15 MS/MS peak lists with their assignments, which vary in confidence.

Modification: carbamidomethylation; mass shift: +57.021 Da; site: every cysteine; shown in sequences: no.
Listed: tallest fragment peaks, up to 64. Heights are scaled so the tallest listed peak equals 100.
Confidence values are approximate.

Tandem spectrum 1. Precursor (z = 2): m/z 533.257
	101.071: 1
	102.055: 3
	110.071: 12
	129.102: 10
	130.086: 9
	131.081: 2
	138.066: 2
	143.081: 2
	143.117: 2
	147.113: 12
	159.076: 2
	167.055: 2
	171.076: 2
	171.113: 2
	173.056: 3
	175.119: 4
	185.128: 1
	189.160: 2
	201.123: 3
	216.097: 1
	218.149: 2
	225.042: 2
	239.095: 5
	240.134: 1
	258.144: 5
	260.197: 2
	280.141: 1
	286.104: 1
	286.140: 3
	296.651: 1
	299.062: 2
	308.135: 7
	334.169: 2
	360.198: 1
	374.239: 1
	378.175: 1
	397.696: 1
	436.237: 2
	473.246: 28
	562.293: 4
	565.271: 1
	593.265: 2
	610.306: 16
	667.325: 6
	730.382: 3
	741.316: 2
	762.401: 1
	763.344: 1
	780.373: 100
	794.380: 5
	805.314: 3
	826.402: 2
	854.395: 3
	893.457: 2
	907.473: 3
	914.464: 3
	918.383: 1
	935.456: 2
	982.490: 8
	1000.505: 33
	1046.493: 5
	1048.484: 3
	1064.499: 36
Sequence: none found
Neutral mass: 1064.499 Da

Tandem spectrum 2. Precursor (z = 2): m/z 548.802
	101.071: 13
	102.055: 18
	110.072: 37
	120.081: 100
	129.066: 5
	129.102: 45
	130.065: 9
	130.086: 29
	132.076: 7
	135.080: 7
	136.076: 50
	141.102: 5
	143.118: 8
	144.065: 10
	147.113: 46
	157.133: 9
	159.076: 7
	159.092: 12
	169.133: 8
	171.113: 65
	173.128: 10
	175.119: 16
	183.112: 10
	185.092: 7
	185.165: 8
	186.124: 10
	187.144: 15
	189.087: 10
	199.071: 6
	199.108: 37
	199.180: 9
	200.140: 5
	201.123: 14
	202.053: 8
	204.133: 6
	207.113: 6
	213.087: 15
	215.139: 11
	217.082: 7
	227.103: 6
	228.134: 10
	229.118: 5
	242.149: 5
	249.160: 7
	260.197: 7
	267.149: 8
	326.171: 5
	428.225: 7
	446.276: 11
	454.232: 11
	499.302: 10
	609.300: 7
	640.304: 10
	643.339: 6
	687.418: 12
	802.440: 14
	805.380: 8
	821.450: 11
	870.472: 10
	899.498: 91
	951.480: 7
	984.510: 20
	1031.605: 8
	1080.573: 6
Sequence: none found
Neutral mass: 1095.589 Da

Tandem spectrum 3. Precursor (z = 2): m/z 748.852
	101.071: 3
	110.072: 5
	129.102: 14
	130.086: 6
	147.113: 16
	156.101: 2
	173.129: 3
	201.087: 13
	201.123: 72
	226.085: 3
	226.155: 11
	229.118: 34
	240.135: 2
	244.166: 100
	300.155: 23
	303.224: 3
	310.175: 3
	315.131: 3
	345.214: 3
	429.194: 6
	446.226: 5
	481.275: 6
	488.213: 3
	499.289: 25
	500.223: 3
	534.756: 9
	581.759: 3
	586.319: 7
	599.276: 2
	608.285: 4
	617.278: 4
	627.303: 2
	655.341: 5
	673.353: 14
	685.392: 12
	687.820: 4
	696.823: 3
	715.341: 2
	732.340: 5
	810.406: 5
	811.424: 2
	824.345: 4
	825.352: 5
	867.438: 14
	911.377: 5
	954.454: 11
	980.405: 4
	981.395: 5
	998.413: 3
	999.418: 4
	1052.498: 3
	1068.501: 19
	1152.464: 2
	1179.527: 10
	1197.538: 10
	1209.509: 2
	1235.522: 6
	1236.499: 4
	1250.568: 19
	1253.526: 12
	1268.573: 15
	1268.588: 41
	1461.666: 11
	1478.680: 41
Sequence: not identified
Neutral mass: 1495.689 Da

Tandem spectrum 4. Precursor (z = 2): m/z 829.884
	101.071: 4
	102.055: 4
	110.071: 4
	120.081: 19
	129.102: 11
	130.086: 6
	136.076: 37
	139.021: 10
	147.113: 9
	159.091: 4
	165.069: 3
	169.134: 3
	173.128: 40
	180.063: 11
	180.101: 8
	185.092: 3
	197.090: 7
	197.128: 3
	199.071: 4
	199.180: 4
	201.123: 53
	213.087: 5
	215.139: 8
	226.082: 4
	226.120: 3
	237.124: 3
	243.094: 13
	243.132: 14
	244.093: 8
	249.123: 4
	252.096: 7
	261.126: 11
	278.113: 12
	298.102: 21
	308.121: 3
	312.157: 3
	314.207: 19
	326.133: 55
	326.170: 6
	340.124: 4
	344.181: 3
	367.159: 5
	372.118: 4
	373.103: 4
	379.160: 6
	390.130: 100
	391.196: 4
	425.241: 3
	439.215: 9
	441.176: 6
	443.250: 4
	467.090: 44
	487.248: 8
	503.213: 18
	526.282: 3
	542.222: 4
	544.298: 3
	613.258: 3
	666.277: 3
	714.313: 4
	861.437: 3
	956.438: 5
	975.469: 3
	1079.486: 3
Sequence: no reliable match
Neutral mass: 1657.753 Da

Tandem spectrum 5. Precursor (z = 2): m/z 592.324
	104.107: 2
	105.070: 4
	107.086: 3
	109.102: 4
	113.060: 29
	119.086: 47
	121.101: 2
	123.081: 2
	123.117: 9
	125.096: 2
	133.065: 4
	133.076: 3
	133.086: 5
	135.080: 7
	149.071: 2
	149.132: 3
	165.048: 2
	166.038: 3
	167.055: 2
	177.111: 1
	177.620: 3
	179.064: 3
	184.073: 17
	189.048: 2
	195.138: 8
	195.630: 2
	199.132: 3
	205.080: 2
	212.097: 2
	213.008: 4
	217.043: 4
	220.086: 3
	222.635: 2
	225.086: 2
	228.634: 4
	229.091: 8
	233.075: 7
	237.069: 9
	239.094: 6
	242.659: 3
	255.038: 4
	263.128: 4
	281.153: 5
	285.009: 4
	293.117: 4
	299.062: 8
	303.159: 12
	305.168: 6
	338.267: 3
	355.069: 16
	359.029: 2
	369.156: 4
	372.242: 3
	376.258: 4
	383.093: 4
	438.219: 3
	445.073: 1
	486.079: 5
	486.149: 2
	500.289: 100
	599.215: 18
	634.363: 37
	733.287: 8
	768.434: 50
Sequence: unknown
Neutral mass: 1182.633 Da

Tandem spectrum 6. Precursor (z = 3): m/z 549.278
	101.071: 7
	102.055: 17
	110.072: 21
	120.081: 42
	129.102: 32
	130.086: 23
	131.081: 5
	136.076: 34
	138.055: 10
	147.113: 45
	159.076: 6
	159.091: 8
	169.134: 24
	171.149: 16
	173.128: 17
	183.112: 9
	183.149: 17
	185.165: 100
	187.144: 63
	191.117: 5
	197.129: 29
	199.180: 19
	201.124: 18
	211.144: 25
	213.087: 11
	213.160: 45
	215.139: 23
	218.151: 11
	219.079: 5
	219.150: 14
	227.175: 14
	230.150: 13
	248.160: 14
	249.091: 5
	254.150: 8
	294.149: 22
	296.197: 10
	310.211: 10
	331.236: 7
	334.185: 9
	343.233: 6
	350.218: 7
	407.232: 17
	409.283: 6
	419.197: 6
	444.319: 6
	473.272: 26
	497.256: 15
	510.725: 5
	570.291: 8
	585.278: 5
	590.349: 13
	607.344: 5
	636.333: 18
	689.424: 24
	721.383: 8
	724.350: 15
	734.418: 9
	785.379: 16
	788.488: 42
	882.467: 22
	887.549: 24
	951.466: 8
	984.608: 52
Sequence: VLLSAM(ox)TENTYLM(ox)K
Chance of being right: 0.90
Lower-ranked matches: none close
PTMs: oxidation on M6 and oxidation on M13 | Explained intensity: 34% | Source protein: Vitellogenin 7 precursor (vtg7, A3KMS4) | Residues: 58-71 | Neutral mass: 1644.812 Da
Assignments:
	101.071: 7 = unknown
	102.055: 17 = imm. E
	110.072: 21 = unknown
	120.081: 42 = unknown
	129.102: 32 = y1-H2O
	130.086: 23 = y1-NH3
	131.081: 5 = unknown
	136.076: 34 = imm. Y
	138.055: 10 = unknown
	147.113: 45 = y1
	159.076: 6 = unknown
	159.091: 8 = unknown
	169.134: 24 = unknown
	171.149: 16 = unknown
	173.128: 17 = unknown
	183.112: 9 = unknown
	183.149: 17 = unknown
	185.165: 100 = a2
	187.144: 63 = unknown
	191.117: 5 = unknown
	197.129: 29 = unknown
	199.180: 19 = unknown
	201.124: 18 = unknown
	211.144: 25 = unknown
	213.087: 11 = unknown
	213.160: 45 = b2
	215.139: 23 = unknown
	218.151: 11 = unknown
	219.079: 5 = unknown
	219.150: 14 = unknown
	227.175: 14 = unknown
	230.150: 13 = y2-CH4SO
	248.160: 14 = unknown
	249.091: 5 = unknown
	254.150: 8 = unknown
	294.149: 22 = y2
	296.197: 10 = unknown
	310.211: 10 = unknown
	331.236: 7 = unknown
	334.185: 9 = unknown
	343.233: 6 = y3-CH4SO
	350.218: 7 = unknown
	407.232: 17 = y3
	409.283: 6 = unknown
	419.197: 6 = int. LSAM(ox)
	444.319: 6 = unknown
	473.272: 26 = unknown
	497.256: 15 = unknown
	510.725: 5 = unknown
	570.291: 8 = y4
	585.278: 5 = unknown
	590.349: 13 = unknown
	607.344: 5 = y5-CH4SO
	636.333: 18 = unknown
	689.424: 24 = unknown
	721.383: 8 = y6-CH4SO
	724.350: 15 = unknown
	734.418: 9 = unknown
	785.379: 16 = y6
	788.488: 42 = unknown
	882.467: 22 = unknown
	887.549: 24 = unknown
	951.466: 8 = unknown
	984.608: 52 = unknown

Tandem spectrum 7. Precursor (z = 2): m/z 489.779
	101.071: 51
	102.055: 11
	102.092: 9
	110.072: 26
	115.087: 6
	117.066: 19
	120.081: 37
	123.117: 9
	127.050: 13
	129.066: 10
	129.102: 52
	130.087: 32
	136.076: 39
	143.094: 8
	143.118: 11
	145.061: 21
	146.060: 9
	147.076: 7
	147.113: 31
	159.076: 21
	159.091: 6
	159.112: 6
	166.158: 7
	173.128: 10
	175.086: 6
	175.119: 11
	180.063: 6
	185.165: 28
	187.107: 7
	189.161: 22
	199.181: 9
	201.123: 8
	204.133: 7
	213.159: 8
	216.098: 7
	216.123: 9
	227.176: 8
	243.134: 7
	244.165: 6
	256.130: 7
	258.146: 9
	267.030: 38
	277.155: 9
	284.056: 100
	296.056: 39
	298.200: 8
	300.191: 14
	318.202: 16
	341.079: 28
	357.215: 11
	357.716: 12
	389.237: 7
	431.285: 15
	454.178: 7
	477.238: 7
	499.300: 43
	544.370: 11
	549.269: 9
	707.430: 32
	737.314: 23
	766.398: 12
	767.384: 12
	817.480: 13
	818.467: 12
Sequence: no confident match
Neutral mass: 977.543 Da

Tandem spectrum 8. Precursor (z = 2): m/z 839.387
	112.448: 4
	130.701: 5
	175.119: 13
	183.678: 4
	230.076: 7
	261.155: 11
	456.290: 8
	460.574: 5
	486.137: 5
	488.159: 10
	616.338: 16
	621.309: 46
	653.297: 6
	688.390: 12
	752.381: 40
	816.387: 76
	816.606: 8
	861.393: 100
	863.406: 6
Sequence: unknown
Neutral mass: 1676.759 Da

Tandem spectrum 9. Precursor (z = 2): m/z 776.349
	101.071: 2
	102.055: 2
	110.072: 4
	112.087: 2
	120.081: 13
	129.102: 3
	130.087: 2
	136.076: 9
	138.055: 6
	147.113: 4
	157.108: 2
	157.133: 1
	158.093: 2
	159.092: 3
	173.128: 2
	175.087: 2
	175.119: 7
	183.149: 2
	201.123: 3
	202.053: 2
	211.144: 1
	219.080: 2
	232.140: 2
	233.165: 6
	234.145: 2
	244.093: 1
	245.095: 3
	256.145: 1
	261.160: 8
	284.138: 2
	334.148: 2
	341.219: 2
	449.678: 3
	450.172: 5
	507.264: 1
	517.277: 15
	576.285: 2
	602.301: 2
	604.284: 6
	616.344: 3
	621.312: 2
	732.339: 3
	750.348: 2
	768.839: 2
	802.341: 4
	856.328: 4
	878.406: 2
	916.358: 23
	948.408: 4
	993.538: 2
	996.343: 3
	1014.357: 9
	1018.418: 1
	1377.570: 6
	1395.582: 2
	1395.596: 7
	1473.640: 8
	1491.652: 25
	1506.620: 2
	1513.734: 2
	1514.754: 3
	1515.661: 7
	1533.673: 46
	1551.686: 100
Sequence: no peptide assigned
Neutral mass: 1550.683 Da

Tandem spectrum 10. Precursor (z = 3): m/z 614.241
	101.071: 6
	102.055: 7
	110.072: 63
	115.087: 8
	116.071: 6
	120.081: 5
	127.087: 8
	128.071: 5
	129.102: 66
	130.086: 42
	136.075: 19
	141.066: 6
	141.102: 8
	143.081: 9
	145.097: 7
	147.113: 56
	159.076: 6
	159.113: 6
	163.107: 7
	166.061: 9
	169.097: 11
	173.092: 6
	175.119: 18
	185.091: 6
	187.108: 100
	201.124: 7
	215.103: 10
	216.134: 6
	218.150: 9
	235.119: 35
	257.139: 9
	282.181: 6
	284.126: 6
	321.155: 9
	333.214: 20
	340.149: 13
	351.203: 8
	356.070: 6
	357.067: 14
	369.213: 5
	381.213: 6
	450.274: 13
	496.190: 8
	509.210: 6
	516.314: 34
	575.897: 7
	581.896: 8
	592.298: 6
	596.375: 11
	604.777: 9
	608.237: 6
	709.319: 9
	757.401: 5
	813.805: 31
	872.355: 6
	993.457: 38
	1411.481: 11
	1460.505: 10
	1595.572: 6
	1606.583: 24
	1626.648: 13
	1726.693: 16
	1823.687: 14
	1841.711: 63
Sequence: none found
Neutral mass: 1839.701 Da

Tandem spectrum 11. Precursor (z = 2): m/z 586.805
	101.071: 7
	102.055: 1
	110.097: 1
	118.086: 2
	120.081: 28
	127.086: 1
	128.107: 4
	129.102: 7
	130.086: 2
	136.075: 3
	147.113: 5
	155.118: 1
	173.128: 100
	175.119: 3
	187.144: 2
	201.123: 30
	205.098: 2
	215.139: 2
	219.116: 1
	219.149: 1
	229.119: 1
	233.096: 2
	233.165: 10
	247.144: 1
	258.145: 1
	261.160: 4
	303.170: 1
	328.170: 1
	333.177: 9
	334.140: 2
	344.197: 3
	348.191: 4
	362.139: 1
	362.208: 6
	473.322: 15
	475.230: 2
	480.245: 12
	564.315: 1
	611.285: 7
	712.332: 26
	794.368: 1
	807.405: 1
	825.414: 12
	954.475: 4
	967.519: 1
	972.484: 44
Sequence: unassigned
Neutral mass: 1171.595 Da

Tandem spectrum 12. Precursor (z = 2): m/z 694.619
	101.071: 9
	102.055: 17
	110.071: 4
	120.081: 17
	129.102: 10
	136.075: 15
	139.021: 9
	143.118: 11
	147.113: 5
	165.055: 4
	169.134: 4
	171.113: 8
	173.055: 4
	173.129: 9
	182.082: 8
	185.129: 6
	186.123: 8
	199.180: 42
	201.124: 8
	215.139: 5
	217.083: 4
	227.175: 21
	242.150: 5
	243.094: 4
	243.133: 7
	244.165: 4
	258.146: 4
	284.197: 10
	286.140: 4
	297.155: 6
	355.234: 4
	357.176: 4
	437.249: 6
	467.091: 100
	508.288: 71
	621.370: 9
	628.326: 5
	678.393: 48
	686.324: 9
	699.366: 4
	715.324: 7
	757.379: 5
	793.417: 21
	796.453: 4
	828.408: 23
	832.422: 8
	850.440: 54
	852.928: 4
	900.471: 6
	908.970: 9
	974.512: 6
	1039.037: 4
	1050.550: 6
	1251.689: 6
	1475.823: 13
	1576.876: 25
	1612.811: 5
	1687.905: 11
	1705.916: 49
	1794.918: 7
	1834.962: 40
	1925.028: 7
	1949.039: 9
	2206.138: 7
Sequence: no peptide assigned
Neutral mass: 1387.223 Da

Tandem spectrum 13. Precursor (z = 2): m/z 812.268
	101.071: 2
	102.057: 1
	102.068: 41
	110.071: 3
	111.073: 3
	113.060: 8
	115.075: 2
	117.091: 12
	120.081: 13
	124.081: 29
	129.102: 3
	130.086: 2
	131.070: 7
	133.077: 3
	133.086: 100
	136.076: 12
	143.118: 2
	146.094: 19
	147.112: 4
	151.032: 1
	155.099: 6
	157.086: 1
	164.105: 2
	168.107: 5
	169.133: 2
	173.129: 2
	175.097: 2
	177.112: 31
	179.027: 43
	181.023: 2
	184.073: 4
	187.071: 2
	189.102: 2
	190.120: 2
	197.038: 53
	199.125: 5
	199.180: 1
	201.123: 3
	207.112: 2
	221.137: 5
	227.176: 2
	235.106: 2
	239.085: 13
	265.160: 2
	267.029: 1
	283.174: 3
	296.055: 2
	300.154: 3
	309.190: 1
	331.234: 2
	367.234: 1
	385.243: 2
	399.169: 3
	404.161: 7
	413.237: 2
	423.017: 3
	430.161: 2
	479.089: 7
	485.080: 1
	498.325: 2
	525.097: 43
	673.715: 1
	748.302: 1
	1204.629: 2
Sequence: no peptide assigned
Neutral mass: 1622.521 Da

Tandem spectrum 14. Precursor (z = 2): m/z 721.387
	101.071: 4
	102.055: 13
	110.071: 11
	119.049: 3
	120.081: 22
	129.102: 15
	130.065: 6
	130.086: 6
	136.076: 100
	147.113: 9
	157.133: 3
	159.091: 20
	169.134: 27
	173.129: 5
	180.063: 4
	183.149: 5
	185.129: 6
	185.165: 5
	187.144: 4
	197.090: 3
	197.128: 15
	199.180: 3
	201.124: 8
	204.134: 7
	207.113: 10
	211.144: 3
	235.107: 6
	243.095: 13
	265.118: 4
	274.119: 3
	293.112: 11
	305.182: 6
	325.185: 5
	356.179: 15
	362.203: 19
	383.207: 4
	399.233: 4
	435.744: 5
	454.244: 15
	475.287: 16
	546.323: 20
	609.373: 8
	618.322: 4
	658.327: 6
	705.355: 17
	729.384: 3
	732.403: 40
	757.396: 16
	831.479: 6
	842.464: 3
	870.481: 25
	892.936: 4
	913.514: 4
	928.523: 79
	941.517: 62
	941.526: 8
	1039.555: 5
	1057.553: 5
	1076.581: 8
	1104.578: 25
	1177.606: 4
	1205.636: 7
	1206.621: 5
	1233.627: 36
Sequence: no peptide assigned
Neutral mass: 1440.759 Da

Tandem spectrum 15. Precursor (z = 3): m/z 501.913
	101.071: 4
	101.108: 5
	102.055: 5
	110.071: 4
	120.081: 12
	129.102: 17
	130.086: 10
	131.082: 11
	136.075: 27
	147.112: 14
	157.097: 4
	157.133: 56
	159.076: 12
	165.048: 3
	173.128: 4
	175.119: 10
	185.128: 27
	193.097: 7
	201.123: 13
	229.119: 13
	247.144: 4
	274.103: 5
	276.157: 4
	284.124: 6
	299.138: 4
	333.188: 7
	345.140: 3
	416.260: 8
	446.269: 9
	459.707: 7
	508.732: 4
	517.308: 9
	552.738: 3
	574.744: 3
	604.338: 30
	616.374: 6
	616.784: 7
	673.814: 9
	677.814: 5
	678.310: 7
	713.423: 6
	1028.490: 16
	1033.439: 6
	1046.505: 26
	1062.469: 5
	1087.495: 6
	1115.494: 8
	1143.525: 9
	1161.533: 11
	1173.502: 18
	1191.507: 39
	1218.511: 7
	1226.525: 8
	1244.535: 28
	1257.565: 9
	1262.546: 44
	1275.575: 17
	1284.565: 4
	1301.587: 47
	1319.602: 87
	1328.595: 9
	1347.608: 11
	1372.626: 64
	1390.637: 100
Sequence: no confident match
Neutral mass: 1502.717 Da

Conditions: The sample comes from Danio rerio. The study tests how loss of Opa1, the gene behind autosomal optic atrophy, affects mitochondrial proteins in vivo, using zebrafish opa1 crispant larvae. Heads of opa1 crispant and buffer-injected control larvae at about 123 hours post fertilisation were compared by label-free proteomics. Digest: trypsin. The mass spectrometer was Q Exactive. The peak lists were processed by MaxQuant, which moves fragments of known charge to their 1+ m/z.